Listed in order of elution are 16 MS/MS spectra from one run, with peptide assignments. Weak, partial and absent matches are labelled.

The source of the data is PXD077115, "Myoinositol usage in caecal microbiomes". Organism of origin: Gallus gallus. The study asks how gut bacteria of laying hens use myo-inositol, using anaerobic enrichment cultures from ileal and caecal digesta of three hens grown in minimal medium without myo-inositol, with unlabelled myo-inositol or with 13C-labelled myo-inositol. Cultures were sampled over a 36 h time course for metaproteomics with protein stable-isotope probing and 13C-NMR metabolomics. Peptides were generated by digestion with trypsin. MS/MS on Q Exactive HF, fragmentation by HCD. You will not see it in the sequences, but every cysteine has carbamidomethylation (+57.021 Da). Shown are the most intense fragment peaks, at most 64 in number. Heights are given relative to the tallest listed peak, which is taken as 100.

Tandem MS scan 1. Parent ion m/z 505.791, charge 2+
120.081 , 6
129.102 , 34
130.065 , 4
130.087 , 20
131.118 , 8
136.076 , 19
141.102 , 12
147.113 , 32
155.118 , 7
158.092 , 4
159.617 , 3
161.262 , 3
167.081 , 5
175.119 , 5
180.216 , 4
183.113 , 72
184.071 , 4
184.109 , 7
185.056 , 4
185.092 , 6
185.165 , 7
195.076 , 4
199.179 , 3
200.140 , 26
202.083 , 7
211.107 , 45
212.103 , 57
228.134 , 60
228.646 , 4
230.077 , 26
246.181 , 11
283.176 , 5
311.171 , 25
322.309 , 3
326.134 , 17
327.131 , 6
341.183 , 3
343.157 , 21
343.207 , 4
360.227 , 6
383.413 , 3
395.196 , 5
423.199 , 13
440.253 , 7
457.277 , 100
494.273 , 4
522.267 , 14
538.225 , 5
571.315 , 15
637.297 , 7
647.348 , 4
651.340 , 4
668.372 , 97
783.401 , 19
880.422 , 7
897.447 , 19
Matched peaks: no ion series assigned
Candidates, best first: unidentified

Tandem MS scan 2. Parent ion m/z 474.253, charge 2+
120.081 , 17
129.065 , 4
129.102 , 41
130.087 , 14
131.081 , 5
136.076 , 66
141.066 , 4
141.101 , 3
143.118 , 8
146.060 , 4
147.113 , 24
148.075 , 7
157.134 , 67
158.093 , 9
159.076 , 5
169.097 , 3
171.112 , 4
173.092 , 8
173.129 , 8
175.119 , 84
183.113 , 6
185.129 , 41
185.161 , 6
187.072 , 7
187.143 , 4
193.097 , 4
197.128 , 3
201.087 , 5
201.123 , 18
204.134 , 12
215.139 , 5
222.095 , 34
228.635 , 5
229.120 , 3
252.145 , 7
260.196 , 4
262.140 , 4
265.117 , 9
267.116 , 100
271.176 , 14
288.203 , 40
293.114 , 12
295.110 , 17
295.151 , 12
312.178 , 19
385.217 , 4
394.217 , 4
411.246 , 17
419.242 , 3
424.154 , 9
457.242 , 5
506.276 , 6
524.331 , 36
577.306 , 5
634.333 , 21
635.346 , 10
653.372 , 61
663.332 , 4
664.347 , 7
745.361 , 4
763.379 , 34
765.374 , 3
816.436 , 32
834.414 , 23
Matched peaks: no ion series assigned
Candidates, best first: none found

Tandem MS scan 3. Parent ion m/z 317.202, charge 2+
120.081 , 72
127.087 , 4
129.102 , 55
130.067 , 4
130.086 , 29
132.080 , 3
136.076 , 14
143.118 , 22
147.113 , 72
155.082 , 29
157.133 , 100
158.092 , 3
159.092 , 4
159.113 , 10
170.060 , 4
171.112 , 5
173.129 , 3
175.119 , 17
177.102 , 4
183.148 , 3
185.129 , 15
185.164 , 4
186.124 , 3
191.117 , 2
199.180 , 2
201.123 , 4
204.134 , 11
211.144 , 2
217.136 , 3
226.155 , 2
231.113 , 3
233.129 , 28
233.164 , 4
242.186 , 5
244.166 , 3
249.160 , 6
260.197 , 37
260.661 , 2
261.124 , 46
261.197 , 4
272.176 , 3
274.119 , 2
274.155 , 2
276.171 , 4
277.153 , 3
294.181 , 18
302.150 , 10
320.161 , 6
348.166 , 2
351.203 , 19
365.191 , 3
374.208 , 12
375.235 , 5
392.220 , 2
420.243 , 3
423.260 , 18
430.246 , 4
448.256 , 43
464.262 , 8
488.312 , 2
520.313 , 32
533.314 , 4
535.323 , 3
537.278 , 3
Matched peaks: no ion series assigned
Candidates, best first: none found

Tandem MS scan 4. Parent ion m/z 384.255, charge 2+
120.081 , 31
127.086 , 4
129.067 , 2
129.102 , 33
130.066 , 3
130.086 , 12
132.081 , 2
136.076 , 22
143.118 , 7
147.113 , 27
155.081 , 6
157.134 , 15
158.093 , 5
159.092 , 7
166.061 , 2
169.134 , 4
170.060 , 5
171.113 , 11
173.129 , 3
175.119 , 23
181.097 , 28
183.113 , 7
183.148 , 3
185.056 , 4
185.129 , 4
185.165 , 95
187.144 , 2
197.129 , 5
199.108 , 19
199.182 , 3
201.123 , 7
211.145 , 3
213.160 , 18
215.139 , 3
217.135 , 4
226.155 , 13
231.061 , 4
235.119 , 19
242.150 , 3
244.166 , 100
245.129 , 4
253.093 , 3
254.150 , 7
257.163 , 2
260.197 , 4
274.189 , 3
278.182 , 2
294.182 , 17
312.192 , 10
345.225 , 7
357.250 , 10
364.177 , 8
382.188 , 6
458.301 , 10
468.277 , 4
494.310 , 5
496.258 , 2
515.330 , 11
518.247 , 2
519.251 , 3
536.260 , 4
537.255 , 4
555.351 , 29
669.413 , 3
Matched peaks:
m/z 147.113: y1
m/z 244.166: y2
m/z 357.250: y3
m/z 458.301: y4
m/z 555.351: y5
m/z 278.182: y5^2+
m/z 213.160: b2
m/z 129.102: y1-H2O
m/z 130.086: y1-NH3
m/z 226.155: y2-H2O
m/z 185.165: a2
m/z 171.113: internal-PT-CO
m/z 181.097: internal-PT-H2O
m/z 183.148: internal-LP-CO
m/z 187.144: internal-TI-CO
m/z 197.129: internal-TI-H2O
m/z 199.108: internal-PT
m/z 211.145: internal-LP
m/z 215.139: internal-TI
m/z 294.182: internal-LPT-H2O
m/z 312.192: internal-LPT
Candidates, best first:
  VLPTIPK, 70%
Looks chimeric with: HPFPGPGLAVR, 3+, precursor 383.22. Ions: y1 175.119, b2 235.119, y2 274.189, y3 345.225, b3 382.188, y5 515.330, b5 536.260

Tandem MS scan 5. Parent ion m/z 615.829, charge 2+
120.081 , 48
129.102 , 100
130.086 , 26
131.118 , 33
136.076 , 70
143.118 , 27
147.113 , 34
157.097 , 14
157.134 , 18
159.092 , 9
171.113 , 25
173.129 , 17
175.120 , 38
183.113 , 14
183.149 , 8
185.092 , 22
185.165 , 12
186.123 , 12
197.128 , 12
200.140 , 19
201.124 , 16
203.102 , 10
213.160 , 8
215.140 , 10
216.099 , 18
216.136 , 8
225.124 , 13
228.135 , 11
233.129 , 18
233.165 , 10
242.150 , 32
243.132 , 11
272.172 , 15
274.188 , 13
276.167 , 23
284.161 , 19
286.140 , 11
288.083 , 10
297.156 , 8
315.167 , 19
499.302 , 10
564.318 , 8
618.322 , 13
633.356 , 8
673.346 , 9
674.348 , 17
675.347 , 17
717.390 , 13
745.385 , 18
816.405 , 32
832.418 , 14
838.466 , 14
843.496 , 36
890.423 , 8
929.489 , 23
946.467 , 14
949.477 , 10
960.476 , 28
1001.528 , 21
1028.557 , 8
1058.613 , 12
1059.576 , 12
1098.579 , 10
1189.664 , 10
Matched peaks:
m/z 175.120: y1
m/z 272.172: y2
m/z 499.302: y4
m/z 816.405: y7
m/z 929.489: y8
m/z 1028.557: y9
m/z 203.102: b2
m/z 185.092: b2-H2O
m/z 284.161: b3-H2O
Candidates, best first:
  TTVLAMDQVPR, 90%

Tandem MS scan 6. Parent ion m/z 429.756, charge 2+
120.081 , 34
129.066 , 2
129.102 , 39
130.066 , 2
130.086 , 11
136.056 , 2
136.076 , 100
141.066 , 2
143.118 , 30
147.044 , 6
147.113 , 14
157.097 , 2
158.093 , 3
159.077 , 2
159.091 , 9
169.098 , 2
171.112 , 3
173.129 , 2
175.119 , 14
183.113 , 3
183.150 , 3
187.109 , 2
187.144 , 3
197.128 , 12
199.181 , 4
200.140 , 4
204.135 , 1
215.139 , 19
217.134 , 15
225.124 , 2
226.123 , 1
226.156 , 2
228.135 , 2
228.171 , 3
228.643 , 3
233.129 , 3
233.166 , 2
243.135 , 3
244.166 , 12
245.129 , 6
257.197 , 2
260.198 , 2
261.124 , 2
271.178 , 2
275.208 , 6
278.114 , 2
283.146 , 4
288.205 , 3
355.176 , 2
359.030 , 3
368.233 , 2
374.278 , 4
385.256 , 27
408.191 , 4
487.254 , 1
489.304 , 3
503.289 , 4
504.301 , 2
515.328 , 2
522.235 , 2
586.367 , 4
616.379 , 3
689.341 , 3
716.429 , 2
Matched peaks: no ion series assigned
Candidates, best first: none found

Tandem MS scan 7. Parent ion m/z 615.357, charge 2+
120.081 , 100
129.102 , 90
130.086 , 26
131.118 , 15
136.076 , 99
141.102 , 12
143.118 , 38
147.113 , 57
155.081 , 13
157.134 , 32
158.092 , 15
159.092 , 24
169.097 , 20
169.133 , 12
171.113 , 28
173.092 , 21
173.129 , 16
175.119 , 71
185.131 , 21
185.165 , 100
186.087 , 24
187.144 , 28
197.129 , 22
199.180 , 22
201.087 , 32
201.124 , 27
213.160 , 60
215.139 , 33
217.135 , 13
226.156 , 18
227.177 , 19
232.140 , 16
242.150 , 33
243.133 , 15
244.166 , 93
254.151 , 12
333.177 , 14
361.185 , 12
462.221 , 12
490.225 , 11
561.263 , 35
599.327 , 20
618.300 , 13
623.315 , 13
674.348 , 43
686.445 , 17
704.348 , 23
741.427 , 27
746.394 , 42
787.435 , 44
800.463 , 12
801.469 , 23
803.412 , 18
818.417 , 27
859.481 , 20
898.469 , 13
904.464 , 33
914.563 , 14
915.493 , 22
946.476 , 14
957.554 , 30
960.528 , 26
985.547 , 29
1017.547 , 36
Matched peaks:
m/z 147.113: y1
m/z 333.177: y3
m/z 462.221: y4
m/z 704.348: y6
m/z 803.412: y7
m/z 904.464: y8
m/z 1017.547: y9
m/z 213.160: b2
m/z 129.102: y1-H2O
m/z 130.086: y1-NH3
m/z 185.165: a2
Candidates, best first:
  IVITVLEEGEK, 90%

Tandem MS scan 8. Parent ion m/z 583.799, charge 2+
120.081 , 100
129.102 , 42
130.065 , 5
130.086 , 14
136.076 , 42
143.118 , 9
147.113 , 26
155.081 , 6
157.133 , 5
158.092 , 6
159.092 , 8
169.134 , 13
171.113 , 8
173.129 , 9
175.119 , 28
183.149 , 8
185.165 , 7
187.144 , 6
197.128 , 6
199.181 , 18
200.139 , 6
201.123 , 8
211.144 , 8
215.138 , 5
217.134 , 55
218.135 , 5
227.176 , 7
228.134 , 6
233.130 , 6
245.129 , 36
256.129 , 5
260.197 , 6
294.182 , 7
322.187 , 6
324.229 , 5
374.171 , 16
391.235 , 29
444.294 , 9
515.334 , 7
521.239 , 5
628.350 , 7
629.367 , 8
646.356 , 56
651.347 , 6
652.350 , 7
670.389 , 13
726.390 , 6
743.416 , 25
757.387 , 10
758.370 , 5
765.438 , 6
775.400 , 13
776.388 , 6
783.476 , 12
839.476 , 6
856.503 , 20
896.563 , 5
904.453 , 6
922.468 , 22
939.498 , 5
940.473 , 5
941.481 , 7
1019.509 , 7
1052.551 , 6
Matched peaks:
m/z 147.113: y1
m/z 294.182: y2
m/z 391.235: y3
m/z 646.356: y6
m/z 775.400: y7
m/z 922.468: y8
m/z 245.129: b2
m/z 521.239: b4
m/z 129.102: y1-H2O
m/z 130.086: y1-NH3
m/z 628.350: y6-H2O
m/z 757.387: y7-H2O
m/z 758.370: y7-NH3
m/z 904.453: y8-H2O
m/z 217.134: a2
m/z 155.081: internal-PG
m/z 256.129: internal-PGT
m/z 374.171: internal-PFE
m/z 120.081: F immonium
Candidates, best first:
  FPFEPGTPFK, 98%
Looks chimeric with: LKGSGLNLLINNAGIVR, 3+, precursor 584.69. Ions: y1 175.119, y4 444.294, y5 515.334, b7 670.389, y7 743.416, b8 783.476, y8 856.503, b9 896.563

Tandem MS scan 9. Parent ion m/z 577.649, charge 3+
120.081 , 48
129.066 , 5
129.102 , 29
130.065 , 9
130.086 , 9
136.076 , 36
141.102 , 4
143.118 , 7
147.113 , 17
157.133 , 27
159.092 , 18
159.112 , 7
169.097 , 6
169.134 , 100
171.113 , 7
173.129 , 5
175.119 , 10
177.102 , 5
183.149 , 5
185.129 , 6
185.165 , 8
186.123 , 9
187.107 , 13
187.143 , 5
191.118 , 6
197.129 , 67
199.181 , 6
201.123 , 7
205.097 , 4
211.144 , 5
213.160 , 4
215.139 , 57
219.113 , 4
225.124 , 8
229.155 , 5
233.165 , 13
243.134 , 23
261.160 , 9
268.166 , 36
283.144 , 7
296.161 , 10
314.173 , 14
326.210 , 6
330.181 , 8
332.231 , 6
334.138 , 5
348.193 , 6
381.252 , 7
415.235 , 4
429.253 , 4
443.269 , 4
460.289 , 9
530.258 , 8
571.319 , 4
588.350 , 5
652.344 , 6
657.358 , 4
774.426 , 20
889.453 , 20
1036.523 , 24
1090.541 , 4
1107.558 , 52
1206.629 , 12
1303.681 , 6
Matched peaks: no ion series assigned
Candidates, best first: no reliable match

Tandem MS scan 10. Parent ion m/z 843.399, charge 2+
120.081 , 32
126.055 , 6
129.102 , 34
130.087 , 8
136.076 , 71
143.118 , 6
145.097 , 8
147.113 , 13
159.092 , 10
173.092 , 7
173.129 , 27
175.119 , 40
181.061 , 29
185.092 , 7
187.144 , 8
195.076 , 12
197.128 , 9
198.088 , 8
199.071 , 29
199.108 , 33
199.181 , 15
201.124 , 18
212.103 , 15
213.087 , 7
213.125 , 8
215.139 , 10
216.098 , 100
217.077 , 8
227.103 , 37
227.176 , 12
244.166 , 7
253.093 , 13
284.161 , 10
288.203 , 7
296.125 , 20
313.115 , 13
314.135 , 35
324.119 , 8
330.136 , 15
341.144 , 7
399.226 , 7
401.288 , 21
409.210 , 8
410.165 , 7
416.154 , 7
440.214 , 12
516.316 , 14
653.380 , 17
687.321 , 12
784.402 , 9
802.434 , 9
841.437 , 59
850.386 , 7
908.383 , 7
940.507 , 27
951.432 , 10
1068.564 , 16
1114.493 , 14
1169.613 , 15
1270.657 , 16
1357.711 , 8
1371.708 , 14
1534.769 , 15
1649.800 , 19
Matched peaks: no ion series assigned
Candidates, best first: unknown

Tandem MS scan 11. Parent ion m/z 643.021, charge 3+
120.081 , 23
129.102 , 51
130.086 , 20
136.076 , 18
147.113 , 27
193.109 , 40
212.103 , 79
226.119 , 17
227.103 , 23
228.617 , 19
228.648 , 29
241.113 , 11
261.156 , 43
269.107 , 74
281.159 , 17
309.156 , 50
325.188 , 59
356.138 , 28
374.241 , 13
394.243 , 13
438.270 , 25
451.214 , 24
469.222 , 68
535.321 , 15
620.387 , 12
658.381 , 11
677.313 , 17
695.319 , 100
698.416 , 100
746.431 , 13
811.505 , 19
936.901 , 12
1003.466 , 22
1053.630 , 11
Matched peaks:
m/z 147.113: y1
m/z 261.156: y2
m/z 374.241: y3
m/z 698.416: y6
m/z 811.505: y7
m/z 269.107: b2
m/z 356.138: b3
m/z 469.222: b4
m/z 695.319: b6
m/z 1003.466: b9
m/z 129.102: y1-H2O
m/z 130.086: y1-NH3
m/z 451.214: b4-H2O
m/z 677.313: b6-H2O
m/z 241.113: a2
m/z 212.103: internal-PN
m/z 227.103: internal-PE
m/z 309.156: internal-PPN
m/z 325.188: internal-PNI
m/z 438.270: internal-PNIL
m/z 535.321: internal-PPNIL
Candidates, best first:
  HMSLPEPPNILPNILNK, 99%

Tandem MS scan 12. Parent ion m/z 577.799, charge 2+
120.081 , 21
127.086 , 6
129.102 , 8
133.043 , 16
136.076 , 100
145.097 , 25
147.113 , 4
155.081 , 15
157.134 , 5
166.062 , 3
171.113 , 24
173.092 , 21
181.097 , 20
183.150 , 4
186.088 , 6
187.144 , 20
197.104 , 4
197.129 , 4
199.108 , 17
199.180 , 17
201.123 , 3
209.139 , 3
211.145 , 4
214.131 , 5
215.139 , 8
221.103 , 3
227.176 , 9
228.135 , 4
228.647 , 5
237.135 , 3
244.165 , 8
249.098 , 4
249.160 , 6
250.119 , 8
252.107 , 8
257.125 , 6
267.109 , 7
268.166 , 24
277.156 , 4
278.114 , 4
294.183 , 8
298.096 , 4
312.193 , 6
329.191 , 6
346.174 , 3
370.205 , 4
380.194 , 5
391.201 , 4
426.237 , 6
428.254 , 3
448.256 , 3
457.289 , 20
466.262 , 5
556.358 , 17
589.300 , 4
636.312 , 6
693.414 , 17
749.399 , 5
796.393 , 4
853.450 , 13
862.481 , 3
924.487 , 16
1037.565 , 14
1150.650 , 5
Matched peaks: no ion series assigned
Candidates, best first: no peptide assigned

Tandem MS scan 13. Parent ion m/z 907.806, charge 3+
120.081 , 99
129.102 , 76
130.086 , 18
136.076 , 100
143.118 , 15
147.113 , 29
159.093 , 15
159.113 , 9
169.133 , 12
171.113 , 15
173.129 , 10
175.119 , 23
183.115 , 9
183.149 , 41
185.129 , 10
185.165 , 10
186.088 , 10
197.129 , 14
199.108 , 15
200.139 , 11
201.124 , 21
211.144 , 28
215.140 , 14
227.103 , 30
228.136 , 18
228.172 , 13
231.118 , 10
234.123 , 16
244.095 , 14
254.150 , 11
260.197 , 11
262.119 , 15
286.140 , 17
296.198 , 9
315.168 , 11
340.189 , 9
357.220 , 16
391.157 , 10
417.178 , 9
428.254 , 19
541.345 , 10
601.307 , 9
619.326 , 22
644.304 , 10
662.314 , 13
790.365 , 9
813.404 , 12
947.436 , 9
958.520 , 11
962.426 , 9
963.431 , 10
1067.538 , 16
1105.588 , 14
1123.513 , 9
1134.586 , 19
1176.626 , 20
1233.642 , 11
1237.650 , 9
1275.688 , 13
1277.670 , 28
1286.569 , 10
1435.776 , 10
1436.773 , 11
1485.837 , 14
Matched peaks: no ion series assigned
Candidates, best first: no confident match

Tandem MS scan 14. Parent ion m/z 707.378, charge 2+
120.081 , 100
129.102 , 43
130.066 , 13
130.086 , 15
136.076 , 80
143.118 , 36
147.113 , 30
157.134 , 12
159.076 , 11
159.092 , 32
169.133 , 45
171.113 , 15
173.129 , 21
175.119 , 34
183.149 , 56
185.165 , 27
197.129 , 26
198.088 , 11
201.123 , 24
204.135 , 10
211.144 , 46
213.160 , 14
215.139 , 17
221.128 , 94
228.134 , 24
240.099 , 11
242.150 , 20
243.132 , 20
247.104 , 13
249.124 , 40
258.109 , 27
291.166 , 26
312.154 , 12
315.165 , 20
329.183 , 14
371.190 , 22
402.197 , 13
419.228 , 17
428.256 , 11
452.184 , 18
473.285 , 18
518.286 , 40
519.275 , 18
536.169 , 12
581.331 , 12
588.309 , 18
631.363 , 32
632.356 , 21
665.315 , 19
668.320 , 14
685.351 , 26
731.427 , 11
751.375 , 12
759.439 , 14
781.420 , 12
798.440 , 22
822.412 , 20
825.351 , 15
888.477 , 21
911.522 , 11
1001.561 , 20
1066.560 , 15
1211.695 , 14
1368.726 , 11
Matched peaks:
m/z 147.113: y1
m/z 1066.560: y9
m/z 249.124: b2
m/z 129.102: y1-H2O
m/z 130.086: y1-NH3
m/z 221.128: a2
m/z 120.081: F immonium
Candidates, best first:
  TFVDAIMQTIFK, 25%
  GIASYFNKLQSGK isolated at M+1, 25%
More than one peptide fits the precursor and some of the fragments.

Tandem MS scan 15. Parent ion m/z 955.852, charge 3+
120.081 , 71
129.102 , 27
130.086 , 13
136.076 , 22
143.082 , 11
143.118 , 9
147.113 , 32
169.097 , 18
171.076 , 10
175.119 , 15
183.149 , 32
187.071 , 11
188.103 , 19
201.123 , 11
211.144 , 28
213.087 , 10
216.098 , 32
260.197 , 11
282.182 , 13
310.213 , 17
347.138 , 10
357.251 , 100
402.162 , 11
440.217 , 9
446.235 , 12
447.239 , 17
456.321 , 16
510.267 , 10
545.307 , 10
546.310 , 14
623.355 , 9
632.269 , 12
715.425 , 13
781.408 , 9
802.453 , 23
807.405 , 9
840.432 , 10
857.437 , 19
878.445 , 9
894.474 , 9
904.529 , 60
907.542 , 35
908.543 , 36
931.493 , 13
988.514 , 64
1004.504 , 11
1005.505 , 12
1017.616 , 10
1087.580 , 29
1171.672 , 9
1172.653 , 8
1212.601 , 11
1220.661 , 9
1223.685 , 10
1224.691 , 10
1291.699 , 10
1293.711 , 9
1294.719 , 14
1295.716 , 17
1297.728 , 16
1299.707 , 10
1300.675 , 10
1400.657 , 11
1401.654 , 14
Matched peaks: no ion series assigned
Candidates, best first: none found
Some peaks fit a peptide that may have been co-isolated: NTADLDKVFTENDIEAVIHFAANSLVGESMQVPLK, 4+, precursor 954.73. Ions: y1 147.113, b2 216.098, y2 260.197, y3 357.251, b4 402.162, y4 456.321, y7 802.453, b8 857.437, y8 931.493, y9 988.514, b9 1004.504, y10 1087.580

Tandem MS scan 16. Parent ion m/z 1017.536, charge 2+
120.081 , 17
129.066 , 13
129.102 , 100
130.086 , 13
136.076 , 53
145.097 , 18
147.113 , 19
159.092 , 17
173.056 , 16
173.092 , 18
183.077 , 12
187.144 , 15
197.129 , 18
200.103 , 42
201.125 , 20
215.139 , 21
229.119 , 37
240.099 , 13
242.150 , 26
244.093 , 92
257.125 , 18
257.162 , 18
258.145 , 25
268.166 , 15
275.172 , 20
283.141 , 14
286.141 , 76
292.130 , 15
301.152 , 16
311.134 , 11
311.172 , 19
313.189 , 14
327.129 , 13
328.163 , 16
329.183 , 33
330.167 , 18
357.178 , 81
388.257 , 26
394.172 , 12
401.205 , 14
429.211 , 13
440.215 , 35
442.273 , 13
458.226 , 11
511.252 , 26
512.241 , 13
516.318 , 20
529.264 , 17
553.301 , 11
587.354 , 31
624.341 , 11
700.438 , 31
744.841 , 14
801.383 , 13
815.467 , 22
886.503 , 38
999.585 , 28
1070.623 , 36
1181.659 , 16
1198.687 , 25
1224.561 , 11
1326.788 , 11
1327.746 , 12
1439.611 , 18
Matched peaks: no ion series assigned
Candidates, best first: none found